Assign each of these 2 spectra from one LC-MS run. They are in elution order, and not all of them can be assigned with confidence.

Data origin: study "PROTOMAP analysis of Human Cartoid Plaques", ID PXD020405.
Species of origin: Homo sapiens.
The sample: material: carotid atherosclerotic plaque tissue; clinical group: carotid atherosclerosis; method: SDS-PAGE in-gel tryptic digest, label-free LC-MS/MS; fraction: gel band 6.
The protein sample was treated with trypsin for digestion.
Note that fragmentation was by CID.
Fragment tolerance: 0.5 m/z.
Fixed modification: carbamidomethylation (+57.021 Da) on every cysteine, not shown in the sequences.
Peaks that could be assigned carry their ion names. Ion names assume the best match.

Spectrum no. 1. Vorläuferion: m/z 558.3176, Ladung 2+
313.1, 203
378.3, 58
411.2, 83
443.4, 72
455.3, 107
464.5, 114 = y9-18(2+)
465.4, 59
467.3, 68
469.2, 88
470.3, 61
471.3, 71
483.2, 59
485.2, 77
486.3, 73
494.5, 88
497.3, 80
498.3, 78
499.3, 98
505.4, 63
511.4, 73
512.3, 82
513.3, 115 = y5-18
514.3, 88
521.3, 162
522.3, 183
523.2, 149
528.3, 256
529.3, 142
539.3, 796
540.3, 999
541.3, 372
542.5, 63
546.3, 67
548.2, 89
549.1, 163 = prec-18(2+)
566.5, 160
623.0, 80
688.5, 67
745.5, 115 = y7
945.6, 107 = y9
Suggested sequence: VASLDVDGVIK [0.70]

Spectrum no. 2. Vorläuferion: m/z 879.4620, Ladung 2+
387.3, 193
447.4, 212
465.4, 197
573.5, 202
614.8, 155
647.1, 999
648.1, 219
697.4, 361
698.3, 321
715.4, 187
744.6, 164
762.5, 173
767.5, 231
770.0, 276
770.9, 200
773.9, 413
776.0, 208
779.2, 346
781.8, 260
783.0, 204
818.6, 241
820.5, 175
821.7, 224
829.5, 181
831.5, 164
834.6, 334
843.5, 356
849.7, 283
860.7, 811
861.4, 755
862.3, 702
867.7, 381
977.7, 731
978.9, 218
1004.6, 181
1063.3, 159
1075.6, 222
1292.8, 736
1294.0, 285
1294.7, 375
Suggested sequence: unknown